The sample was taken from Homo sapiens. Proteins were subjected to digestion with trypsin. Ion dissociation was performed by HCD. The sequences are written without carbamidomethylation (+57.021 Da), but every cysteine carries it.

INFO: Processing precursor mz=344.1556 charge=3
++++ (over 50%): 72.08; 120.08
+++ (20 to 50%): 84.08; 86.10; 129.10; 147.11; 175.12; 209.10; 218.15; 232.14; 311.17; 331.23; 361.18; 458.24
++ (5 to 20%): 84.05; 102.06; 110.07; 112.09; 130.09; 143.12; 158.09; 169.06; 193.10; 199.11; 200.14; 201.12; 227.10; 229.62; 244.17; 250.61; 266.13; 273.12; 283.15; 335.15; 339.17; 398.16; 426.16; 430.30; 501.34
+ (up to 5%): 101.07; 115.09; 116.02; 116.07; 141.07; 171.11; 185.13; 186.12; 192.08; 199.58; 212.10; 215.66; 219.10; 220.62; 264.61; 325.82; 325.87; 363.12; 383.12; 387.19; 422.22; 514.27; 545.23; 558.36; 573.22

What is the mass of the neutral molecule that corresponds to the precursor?
Applying (m/z − 1.00728) × 3 yields 1029.445 Da.

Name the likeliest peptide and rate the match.
1. AHGCFPEGR	near certain

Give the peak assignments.
84.05 Imm-E-H2O, 102.06 Imm-E, 110.07 Imm-H, 112.09 Imm-R-NH3, 120.08 Imm-F, 158.09 y(1)-NH3, 175.12 y(1), 209.10 b(2), 220.62 y(4)-H2O^2+, 229.62 y(4)^2+, 232.14 y(2), 266.13 b(3), 361.18 y(3), 398.16 a(4), 426.16 b(4), 458.24 y(4), 545.23 a(5), 573.22 b(5)

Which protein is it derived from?
Interferon regulatory factor 2-binding protein 2 (IRF2BP2, Q7Z5L9), residues 62 to 70.

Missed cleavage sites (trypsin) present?
No missed sites.

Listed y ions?
y1, y2, y3 and y4.